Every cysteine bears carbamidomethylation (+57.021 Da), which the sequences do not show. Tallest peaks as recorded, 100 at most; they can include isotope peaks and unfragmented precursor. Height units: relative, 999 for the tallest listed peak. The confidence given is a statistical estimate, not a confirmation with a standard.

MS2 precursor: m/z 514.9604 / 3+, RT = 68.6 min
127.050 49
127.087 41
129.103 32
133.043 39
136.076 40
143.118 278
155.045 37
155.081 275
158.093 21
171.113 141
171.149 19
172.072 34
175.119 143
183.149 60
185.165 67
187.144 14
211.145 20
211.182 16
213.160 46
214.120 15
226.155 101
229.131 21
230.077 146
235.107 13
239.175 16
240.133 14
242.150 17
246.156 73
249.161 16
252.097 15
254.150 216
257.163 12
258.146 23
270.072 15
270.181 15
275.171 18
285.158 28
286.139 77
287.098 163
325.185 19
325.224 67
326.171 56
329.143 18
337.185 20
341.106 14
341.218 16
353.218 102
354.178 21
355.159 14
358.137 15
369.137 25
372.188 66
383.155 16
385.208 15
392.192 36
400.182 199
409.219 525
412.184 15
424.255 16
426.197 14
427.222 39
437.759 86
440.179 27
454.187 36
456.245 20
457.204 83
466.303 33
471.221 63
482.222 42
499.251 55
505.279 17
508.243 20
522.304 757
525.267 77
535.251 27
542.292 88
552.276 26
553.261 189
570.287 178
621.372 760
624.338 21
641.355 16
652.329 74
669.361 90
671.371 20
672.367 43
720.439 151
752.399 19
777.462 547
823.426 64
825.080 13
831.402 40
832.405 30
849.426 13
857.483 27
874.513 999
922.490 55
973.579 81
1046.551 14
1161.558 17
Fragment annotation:
y1 175.119
y2 246.156
y3 409.219
y4 522.304
y5 621.372
y6 720.439
y7 777.462
y8 874.513
y8²⁺ 437.759
y9 973.579
b2 171.113
b3 285.158
b4 400.182
b5 457.204
b6 570.287
b7 669.361
b9 823.426
b10 922.490
y1-NH3 158.093
y2-NH3 229.131
y3-NH3 392.192
y4-NH3 505.279
y8-NH3 857.483
b4-NH3 383.155
b5-NH3 440.179
b6-H2O 552.276
b6-NH3 553.261
b7-NH3 652.329
a2 143.118
a3 257.163
a4 372.188
a6 542.292
int PG-CO 127.087
int PG 155.081
int IV-CO 185.165
int IV 213.160
int VN 214.120
int ND 230.077
int YA 235.107
int VPG 254.150
int GIV 270.181
int DGI 286.139
int NDG 287.098
int VND 329.143
int VPGV 353.218
int DGIV 385.208
int PGVVL 466.303
immonium Y 136.076
Ranking:
- AVNDGIVPGVVLYAR [confident, 99%]
Mods: none | Elemental formula: C70H115N19O20 | Precursor mass error: +1.8 ppm | Explained intensity: 83% | Bond coverage: 13 of 14 | Source protein: Beta-lactamase-related domain-containing protein (SMACR_00017, A0A8S8ZJY4) | Residues: 112-126 | Taxon: Sordaria macrospora | Precursor neutral mass: 1541.859 Da | Stretches of unproven order: A1-V2

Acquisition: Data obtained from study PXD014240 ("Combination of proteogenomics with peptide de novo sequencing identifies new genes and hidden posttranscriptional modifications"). The sample was obtained from Sordaria macrospora. Cleavage enzyme: trypsin.